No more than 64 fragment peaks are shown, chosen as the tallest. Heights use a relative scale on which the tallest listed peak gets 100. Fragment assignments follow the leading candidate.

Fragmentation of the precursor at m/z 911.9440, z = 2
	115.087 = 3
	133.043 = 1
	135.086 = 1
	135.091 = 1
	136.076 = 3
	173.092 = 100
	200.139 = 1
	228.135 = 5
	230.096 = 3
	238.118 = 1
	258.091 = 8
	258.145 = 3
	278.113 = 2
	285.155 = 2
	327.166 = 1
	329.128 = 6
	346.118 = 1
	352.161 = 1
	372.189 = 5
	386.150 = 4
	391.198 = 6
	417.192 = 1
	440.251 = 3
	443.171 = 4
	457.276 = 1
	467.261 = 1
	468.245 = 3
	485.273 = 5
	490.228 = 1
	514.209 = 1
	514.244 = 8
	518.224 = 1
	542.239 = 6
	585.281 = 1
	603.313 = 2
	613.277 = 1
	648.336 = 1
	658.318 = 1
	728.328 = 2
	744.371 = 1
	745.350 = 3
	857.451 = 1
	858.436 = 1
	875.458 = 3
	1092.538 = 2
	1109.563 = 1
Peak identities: y2 (173.092), b3 (258.145), b4 (372.189), b5 (485.273), b6 (648.336), b8 (875.458), b10 (1109.563), b5-H2O (467.261), b5-NH3 (468.245), b7-H2O (744.371), b7-NH3 (745.350), b8-H2O (857.451), b8-NH3 (858.436), b10-NH3 (1092.538), a5 (457.276), int LN-CO (200.139), int LN (228.135), int PC[Carbamidomethyl]-CO (230.096), int PC[Carbamidomethyl] (258.091), int YN (278.113), int GLN (285.155), int APC[Carbamidomethyl] (329.128), int C[Carbamidomethyl]AGG (346.118), int PC[Carbamidomethyl]AG (386.150), int NIY (391.198), int PC[Carbamidomethyl]AGG (443.171), int PC[Carbamidomethyl]AGGV (542.239), immonium C(cam) (133.043), immonium Y (136.076)
Suggested sequence: SGLNIYNLYAPC[Carbamidomethyl]AGGVPG
Posterior probability: 90%
Other contenders: -
PTMs: carbamidomethylation on C12; Theoretical neutral mass: 1821.8720 Da; Precursor mass error: +0.8 ppm; Intensity explained: 85%; Backbone bonds with an ion: 7 of 17; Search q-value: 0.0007; Protein: Lysosomal protective protein (Ctsa, P16675); Protein's organism: Mus musculus

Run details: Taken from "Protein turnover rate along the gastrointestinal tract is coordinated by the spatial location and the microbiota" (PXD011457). Sample organism: Mus musculus. Epithelial cells were lysed in boiling SDS buffer, digested with LysC by FASP and fractionated by SAX into pH fractions. Mucus samples were prepared by FASP with guanidinium chloride. Analysis was by nanoLC-MS/MS on a Q Exactive. Sample details: fraction: SAX fraction pH 11. The fragmentation method was HCD.